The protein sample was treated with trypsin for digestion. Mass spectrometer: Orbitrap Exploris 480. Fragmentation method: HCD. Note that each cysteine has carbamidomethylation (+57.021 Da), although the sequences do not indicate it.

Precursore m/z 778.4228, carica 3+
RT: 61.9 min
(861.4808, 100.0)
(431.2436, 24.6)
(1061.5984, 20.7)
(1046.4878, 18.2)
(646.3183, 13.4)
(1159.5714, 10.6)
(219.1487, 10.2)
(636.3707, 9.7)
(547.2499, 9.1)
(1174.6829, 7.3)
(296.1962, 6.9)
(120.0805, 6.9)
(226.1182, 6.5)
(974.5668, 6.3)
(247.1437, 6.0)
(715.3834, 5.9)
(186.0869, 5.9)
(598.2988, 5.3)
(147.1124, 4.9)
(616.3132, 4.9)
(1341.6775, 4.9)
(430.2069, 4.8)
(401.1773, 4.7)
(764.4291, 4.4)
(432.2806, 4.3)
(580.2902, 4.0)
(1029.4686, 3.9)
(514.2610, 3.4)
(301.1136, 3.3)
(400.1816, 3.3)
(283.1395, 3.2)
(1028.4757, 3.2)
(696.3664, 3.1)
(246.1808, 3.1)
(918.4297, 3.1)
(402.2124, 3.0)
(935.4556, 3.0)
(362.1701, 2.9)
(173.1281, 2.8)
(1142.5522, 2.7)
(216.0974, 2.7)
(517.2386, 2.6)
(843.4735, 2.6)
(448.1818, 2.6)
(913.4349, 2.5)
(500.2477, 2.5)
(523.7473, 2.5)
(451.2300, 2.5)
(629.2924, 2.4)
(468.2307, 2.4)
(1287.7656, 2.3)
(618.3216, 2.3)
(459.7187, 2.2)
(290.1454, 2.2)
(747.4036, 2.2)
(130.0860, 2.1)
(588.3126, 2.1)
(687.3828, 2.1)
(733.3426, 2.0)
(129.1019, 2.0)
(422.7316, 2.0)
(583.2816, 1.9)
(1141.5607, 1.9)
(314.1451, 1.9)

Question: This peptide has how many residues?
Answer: Number of residues: 22.

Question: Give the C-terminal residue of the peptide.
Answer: That is lysine (K).

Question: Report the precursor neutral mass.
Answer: It comes to 2332.247 Da, via (m/z − 1.00728) × 3.

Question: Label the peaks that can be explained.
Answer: 147.1124 -> y1, 246.1808 -> y2, 173.1281 -> y3++, 432.2806 -> y4, 636.3707 -> y6, 764.4291 -> y7, 861.4808 -> y8, 431.2436 -> y8++, 974.5668 -> y9, 1061.5984 -> y10, 1174.6829 -> y11, 1287.7656 -> y12, 247.1437 -> b2, 362.1701 -> b3, 547.2499 -> b5, 646.3183 -> b6, 918.4297 -> b9, 1046.4878 -> b10, 1159.5714 -> b11, 129.1019 -> y1-H2O, 130.0860 -> y1-NH3, 747.4036 -> y7-NH3, 843.4735 -> y8-H2O, 422.7316 -> y8-NH3++, 401.1773 -> b4-H2O, 629.2924 -> b6-NH3, 1028.4757 -> b10-H2O, 1029.4686 -> b10-NH3, 1141.5607 -> b11-H2O, 1142.5522 -> b11-NH3, 1341.6775 -> b13-H2O, 219.1487 -> a2, 618.3216 -> a6, 186.0869 -> internal GQ, 216.0974 -> internal SQ, 226.1182 -> internal PQ, 283.1395 -> internal PQG, 301.1136 -> internal DGQ, 314.1451 -> internal QGQ, 400.1816 -> internal DGQV, 430.2069 -> internal PQGF, 448.1818 -> internal FDGQ, 517.2386 -> internal PQGFS, 120.0805 -> imm F

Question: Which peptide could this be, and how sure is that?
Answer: VFDGQVSQGQLLSIPQGFSVVK (very strong, 99%)

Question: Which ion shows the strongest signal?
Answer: For m/z 861.4808, the assignment is y8: the last 8 residues (PQGFSVVK), charge 1+.

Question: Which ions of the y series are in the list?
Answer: y1, y2, y3, y4, y6, y7, y8, y9, y10, y11 and y12.

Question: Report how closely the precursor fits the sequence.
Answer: That is an error of +1.7 ppm, since the calculated m/z is 778.4215.